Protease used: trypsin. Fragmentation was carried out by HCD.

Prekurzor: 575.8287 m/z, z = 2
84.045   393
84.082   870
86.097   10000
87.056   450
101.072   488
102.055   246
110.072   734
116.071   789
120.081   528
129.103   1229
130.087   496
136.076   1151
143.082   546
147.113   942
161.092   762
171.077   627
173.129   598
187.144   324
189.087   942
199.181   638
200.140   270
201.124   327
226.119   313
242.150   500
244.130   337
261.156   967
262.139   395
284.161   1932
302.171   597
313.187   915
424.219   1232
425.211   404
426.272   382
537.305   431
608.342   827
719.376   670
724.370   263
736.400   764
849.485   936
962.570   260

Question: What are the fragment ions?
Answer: 147.113 [y1 +K], 261.156 [y2 +N], 424.219 [y3 +Y], 537.305 [y4 +I], 608.342 [y5 +A], 736.400 [y6 +Q], 849.485 [y7 +I], 962.570 [y8 +I], 189.087 [b2 +ST], 302.171 [b3 +I], 129.103 [y1-H2O], 130.087 [y1-NH3], 244.130 [y2-NH3], 719.376 [y6-NH3], 171.077 [b2-H2O], 284.161 [b3-H2O], 161.092 [a2], 242.150 [IQ internal], 313.187 [IQA internal], 426.272 [IIQA internal], 84.045 [immonium Q-NH3], 84.082 [immonium K-NH3], 86.097 [immonium L/I], 87.056 [immonium N], 101.072 [immonium Q], 136.076 [immonium Y]

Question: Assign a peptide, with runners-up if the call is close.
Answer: STIIQAIYNK
Conf.: 99%
Alternative assignments: none

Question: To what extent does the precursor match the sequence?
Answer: +3.0 ppm, based on a calculated m/z of 575.8270.